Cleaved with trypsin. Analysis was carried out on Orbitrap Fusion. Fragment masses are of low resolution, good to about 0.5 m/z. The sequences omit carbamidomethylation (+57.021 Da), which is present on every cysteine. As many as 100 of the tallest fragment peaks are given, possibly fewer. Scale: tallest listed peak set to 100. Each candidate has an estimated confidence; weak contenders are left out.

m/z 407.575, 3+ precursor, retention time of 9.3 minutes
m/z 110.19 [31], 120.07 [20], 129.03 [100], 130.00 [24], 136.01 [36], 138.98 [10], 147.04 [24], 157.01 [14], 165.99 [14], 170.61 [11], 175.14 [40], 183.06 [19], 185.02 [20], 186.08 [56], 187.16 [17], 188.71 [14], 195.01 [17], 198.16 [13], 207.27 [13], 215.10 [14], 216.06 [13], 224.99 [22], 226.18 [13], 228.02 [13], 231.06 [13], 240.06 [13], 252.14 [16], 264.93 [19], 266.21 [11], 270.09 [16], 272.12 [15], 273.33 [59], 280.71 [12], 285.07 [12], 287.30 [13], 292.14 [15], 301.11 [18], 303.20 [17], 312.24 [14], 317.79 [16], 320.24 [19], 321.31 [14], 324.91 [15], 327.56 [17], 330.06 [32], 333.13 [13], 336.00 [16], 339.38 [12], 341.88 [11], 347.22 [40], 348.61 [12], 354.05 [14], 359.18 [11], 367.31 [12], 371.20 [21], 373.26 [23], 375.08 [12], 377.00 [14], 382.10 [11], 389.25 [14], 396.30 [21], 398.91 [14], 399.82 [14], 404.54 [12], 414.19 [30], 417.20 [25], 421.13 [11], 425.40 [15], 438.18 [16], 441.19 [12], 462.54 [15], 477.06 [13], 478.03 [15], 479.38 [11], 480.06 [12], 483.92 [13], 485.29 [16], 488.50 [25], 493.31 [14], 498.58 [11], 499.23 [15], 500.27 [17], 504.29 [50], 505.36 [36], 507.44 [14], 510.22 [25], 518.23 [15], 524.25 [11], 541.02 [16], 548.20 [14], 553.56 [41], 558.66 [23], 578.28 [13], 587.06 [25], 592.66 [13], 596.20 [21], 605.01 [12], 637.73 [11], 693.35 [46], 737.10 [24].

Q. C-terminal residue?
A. Arginine [R].

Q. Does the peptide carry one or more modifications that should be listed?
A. No, there is none to report.

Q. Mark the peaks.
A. y1 = 175.14 | y3 = 371.20 | y4 = 499.23 | y5 = 596.20 | y6 = 693.35 | y6(2+) = 347.22 | y9(2+) = 504.29 | y10(2+) = 553.56 | a2 = 186.08

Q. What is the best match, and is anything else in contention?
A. NVGEKPPKPVR [99%]